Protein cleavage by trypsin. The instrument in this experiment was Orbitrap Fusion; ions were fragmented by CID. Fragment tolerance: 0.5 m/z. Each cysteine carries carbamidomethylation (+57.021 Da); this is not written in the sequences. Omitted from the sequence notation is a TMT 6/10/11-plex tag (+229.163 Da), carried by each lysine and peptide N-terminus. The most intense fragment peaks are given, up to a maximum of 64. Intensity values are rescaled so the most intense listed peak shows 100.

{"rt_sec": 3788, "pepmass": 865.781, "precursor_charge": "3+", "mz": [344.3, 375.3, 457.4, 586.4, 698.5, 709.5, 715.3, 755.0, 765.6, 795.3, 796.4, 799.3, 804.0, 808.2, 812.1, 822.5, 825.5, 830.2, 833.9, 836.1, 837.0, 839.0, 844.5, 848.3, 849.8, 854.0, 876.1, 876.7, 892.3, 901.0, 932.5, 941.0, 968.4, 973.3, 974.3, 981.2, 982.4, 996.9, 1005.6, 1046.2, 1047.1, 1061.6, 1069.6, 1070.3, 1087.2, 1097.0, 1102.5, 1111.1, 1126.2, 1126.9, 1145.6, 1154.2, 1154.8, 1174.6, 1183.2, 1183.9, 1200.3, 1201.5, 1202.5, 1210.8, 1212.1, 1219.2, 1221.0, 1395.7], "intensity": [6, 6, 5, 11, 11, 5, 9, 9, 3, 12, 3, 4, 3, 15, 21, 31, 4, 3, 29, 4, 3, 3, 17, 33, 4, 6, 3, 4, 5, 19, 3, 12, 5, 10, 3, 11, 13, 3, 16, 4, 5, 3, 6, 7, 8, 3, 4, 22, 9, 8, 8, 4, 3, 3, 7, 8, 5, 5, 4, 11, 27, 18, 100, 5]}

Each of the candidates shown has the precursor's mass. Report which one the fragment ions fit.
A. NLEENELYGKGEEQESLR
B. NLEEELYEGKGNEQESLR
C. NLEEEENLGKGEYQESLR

C. The matched b and y ions number 14 for A, 17 for B and 28 for C.

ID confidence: very strong, 99%
Marked peaks: b2 (457.4); b3 (586.4); y10(2+) (698.5); b4 (715.3); y11(2+) (755.0); y6 (795.3); y6 iso1 (796.4); b10(2+) (808.2); y12(2+) (812.1); b5 (844.5); b12(2+) (901.0); y14(2+) (941.0); b6 (973.3); b6 iso1 (974.3); y8 (981.2); b13(2+) (982.4); y15(2+) (1005.6); b7 (1087.2); b15(2+) (1111.1); b8 (1200.3); b17(2+) (1210.8); y10 (1395.7)